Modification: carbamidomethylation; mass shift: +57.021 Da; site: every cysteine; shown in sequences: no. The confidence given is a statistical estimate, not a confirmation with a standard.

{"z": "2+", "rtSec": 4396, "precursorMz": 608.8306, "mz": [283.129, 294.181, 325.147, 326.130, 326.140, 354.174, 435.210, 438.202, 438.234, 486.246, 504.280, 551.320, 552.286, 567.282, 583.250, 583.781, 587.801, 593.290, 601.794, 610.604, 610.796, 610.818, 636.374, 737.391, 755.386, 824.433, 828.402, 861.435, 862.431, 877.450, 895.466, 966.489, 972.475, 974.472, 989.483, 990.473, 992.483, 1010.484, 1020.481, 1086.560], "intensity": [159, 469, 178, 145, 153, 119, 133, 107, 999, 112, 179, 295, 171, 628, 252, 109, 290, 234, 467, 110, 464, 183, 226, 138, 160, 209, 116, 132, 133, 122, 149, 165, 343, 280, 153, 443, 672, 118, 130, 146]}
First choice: LLQ[-17.0265]EDLLDFK (35%) / anything else (65%)
Observed mass: 1215.647 Da
Fragment ions: 294.181 is y2, 990.473 is y8, 552.286 is y9++, 504.280 is y4-H2O, 861.435 is y7-H2O, 862.431 is y7-NH3, 972.475 is y8-H2O

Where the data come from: The sample under study is from Flavobacterium johnsoniae. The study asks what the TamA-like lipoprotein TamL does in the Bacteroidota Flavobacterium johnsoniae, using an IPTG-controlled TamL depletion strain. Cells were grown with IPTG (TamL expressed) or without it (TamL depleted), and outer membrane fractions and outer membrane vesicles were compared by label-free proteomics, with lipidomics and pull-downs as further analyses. Conditions of this sample: medium: CYE medium. Enzyme used for proteolysis: trypsin. Spectra from timsTOF Pro.